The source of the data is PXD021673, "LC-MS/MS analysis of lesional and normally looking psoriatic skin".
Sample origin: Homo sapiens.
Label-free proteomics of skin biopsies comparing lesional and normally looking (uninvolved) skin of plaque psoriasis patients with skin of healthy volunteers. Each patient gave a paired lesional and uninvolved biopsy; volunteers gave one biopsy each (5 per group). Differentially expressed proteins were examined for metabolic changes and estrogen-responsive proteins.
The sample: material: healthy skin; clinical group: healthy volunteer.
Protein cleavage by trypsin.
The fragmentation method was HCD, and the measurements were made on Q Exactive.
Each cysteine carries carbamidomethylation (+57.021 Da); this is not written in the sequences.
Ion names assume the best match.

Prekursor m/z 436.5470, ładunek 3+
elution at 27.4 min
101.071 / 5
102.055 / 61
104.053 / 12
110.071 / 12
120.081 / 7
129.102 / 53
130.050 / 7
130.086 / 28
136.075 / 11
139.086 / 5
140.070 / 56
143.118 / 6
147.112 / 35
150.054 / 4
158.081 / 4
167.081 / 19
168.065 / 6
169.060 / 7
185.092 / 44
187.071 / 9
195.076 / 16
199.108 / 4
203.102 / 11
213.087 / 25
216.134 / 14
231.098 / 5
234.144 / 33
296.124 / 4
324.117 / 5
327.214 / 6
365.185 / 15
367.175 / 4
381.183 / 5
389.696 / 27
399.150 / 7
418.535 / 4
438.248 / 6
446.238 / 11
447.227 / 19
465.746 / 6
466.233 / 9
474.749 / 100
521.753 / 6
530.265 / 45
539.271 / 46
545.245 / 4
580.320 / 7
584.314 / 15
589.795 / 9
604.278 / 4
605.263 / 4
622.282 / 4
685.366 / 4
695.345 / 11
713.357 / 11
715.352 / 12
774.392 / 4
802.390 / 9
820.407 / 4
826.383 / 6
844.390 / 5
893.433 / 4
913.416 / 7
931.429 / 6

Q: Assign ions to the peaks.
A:
| m/z | ion |
|---|---|
| 147.112 | y1 |
| 234.144 | y2 |
| 365.185 | y3 |
| 622.282 | y5 |
| 389.696 | y6^2+ |
| 446.238 | y7^2+ |
| 474.749 | y8^2+ |
| 539.271 | y9^2+ |
| 589.795 | y10^2+ |
| 231.098 | b2 |
| 129.102 | y1-18 |
| 130.086 | y1-17 |
| 216.134 | y2-18 |
| 604.278 | y5-18 |
| 605.263 | y5-17 |
| 381.183 | y6-17^2+ |
| 465.746 | y8-18^2+ |
| 466.233 | y8-17^2+ |
| 530.265 | y9-18^2+ |
| 213.087 | b2-18 |
| 399.150 | b4-18 |
| 102.055 | a1 |
| 203.102 | a2 |
| 169.060 | int. EG-18 |
| 187.071 | int. EG |
| 327.214 | int. GLR |
| 545.245 | int. RQEM |
| 101.071 | immonium Q |
| 104.053 | immonium M |

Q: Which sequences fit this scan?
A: ETEGLRQEMSK [0.99]

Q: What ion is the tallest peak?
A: m/z: 474.749 | Ion: y8^2+ | Description: the last 8 residues (GLRQEMSK), charge 2+

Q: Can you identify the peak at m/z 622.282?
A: At m/z 622.282: y5, corresponding to the last 5 residues (QEMSK), charge 1+.